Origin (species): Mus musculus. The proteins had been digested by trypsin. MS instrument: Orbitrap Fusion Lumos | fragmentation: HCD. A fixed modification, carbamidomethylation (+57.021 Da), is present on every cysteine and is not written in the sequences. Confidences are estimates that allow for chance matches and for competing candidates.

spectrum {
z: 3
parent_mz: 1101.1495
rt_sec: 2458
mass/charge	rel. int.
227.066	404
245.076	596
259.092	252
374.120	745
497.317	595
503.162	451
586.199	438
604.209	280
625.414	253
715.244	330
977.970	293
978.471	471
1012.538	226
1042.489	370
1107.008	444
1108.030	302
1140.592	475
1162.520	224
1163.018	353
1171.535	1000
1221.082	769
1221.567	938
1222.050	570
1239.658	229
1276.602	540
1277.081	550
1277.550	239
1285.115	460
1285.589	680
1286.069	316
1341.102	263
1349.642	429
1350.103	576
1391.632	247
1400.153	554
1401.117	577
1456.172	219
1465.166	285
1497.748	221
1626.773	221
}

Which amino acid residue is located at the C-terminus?
That is lysine (K).

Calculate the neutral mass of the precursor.
From (m/z − 1.00728) × 3 we get 3300.427 Da.

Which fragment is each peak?
497.32 -> y4; 625.41 -> y5; 1012.54 -> y8; 1140.59 -> y9; 1239.66 -> y10; 1497.75 -> y12; 1626.77 -> y13; 977.97 -> y16++; 1042.49 -> y17++; 1107.01 -> y18++; 1171.54 -> y19++; 1221.08 -> y20++; 1285.12 -> y21++; 1400.15 -> y23++; 245.08 -> b2; 374.12 -> b3; 503.16 -> b4; 604.21 -> b5; 1162.52 -> y19-H2O++; 1163.02 -> y19-NH3++; 1276.60 -> y21-NH3++; 1341.10 -> y22-NH3++; 1391.63 -> y23-NH3++; 227.07 -> b2-H2O; 586.20 -> b5-H2O; 715.24 -> b6-H2O; 259.09 -> int(EE); 978.47 -> y16++ M+1

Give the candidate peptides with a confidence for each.
1) [+42.0106]-SDEETEQVEEEAQEEEEVQEEEKPRPK	firm, 99%

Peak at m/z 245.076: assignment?
m/z: 245.076 | Ion: b2 | Description: the first 2 residues (SD), charge 1+

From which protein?
Troponin T, fast skeletal muscle (Tnnt3, A2A6J0), residues 2 to 28.